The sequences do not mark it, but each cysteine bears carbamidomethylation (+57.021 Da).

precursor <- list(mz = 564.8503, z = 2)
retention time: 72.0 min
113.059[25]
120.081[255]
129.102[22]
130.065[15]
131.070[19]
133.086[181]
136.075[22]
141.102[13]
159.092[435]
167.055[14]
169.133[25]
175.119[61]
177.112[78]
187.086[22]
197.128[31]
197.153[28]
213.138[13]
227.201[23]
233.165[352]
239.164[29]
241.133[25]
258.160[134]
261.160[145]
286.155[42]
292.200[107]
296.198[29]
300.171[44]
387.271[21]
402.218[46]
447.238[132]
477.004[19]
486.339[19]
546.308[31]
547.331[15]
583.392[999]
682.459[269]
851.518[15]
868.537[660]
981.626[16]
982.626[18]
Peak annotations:
175.119 y1
387.271 y3
486.339 y4
583.392 y5
292.200 y5^2
682.459 y6
868.537 y7
981.626 y8
261.160 b2
447.238 b3
546.308 b4
851.518 y7-NH3
233.165 a2
169.133 VP-CO internal
197.128 VP internal
258.160 WV-CO internal
286.155 WV internal
296.198 VPV internal
300.171 LW internal
120.081 imm. F
159.092 imm. W
982.626 y8 M+1
Candidates, best first:
- FLWVPVVLR | high, 99%
PTMs: none | Molecular formula: C58H89N13O10 | Monoisotopic mass: 1127.6855 Da | Explained intensity: 86% | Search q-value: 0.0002 | Protein match: Equilibrative nucleoside transporter 2, isoform A (Ent2, Q9VMB6) | Residues: 358-366 | Organism: Drosophila melanogaster | Stretches of unproven order: V7-L8

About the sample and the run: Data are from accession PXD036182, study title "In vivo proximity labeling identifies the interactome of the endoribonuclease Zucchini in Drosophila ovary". organism=Drosophila melanogaster. Conditions of this sample: material: ovary; extract: streptavidin-enriched biotinylated peptides. Protease: trypsin. MS instrument: Orbitrap Eclipse | fragmentation: HCD.